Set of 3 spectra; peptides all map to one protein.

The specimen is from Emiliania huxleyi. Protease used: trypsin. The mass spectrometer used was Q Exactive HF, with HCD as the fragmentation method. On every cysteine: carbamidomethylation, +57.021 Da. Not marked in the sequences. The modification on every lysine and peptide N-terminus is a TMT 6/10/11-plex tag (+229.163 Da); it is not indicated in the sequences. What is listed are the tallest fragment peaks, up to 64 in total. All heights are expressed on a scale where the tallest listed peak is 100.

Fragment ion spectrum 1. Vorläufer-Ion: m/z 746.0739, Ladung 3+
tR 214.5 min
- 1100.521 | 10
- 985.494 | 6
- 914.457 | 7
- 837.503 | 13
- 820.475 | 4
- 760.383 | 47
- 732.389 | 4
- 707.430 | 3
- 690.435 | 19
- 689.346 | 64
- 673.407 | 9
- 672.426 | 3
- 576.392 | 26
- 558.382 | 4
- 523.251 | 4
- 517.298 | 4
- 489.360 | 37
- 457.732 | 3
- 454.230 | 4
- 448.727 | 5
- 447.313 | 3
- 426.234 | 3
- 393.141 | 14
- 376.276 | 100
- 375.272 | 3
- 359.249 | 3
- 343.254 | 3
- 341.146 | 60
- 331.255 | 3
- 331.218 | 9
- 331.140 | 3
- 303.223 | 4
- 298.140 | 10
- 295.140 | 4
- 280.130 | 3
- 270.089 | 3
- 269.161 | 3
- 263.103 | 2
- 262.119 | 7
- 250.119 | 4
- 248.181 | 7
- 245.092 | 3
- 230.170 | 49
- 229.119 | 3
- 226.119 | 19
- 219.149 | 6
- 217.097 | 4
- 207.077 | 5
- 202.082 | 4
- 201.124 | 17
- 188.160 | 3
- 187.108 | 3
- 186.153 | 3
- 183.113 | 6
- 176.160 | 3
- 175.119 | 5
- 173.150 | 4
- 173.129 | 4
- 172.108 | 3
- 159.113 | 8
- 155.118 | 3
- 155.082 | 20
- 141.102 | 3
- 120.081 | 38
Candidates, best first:
1. TWGDAPGADLSVFNSLK (very high, 99%)
Assigned peaks: 120.081 is immonium F; 155.082 is int(PG); 159.113 is int(SV-CO); 173.129 is int(LS-CO); 183.113 is int(LS-H2O); 187.108 is int(SV); 201.124 is int(LS); 202.082 is int(NS); 226.119 is int(APG); 229.119 is int(DL); 230.170 is intact tag; 262.119 is int(FN); 303.223 is a1; 331.218 is b1; 341.146 is int(GDAP); 359.249 is y1-NH3; 376.276 is y1; 454.230 is int(PGADL); 489.360 is y2; 517.298 is b2; 558.382 is y3-H2O; 576.392 is y3; 672.426 is y4-H2O; 673.407 is y4-NH3; 689.346 is b4; 690.435 is y4; 732.389 is a5; 760.383 is b5; 820.475 is y5-NH3; 837.503 is y5; 914.457 is b7; 985.494 is b8; 1100.521 is b9

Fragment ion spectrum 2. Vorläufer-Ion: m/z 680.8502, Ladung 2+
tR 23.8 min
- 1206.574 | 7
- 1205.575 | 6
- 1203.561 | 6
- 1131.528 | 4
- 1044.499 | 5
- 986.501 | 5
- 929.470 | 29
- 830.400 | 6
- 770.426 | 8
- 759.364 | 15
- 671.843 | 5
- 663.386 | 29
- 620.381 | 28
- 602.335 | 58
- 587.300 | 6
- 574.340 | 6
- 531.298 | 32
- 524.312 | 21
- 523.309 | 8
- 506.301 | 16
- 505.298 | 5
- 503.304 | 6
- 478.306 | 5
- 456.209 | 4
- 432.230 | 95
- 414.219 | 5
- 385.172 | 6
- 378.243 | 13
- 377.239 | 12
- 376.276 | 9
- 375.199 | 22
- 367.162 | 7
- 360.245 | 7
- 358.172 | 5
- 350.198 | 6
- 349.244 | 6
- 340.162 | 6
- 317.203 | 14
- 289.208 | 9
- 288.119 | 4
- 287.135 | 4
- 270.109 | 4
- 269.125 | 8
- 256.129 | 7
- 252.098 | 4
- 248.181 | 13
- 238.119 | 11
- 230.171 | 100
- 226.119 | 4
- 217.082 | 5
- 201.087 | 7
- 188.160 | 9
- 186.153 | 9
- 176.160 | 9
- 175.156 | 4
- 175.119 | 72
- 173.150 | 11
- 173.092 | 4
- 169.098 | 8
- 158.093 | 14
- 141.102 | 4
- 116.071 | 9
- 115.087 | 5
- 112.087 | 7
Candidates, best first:
1. SDVAPASEAER (very high, 99%)
Assigned peaks: 112.087 is immonium R-NH3; 141.102 is int(AP-CO); 158.093 is y1-NH3; 169.098 is int(AP); 173.092 is int(EA-CO); 175.119 is y1; 201.087 is int(EA); 217.082 is int(SE); 230.171 is intact tag; 238.119 is int(PAS-H2O); 256.129 is int(PAS); 270.109 is int(ASE-H2O); 287.135 is y2-NH3; 288.119 is int(ASE); 289.208 is a1; 317.203 is b1; 358.172 is y3-NH3; 375.199 is y3; 385.172 is int(PASE); 414.219 is b2-H2O; 432.230 is b2; 456.209 is int(PASEA); 503.304 is a3; 531.298 is b3; 574.340 is a4; 602.335 is b4; 671.843 is parent-H2O 2+; 759.364 is y7; 770.426 is b6; 830.400 is y8; 929.470 is y9; 986.501 is b8; 1044.499 is y10

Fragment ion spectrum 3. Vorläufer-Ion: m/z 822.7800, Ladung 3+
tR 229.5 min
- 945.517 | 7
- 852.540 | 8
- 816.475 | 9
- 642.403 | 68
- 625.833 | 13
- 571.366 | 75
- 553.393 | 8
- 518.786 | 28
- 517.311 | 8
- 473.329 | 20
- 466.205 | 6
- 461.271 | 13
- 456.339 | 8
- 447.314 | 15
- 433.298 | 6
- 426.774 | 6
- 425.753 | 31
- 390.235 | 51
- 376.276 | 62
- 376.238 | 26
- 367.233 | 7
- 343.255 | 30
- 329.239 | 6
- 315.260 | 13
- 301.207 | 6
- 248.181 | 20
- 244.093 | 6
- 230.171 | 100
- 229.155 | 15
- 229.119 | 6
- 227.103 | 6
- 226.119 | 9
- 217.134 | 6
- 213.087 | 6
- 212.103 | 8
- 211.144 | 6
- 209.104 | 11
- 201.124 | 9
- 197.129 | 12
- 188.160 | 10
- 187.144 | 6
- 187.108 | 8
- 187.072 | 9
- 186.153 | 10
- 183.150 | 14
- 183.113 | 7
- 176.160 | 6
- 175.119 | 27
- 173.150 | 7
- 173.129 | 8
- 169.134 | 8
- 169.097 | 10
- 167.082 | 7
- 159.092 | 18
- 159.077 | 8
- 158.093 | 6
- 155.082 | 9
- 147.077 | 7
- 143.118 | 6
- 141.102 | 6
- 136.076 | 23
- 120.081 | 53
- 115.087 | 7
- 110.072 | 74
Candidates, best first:
1. LIDAHAADVDASLEWLGATLR (very high, 99%)
Assigned peaks: 110.072 is immonium H; 158.093 is y1-NH3; 159.077 is int(AS); 159.092 is immonium W; 173.129 is int(SL-CO); 175.119 is y1; 183.113 is int(SL-H2O); 187.072 is int(DA); 201.124 is int(SL); 209.104 is int(AH); 229.119 is int(ID); 230.171 is intact tag; 315.260 is a1; 343.255 is b1; 390.235 is b5 2+; 425.753 is b6 2+; 456.339 is b2; 461.271 is b7 2+; 517.311 is y5; 518.786 is b8 2+; 571.366 is b3; 625.833 is b10 2+; 642.403 is b4; 816.475 is y7; 945.517 is y8

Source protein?
Light harvesting protein (Lhcf46_1, R1DB89).

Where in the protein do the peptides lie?
LIDAHAADVDASLEWLGATLR (42-62), TWGDAPGADLSVFNSLK (68-84), SDVAPASEAER (222-232).

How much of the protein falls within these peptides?
Sequence coverage: 49/299 residues, 16%.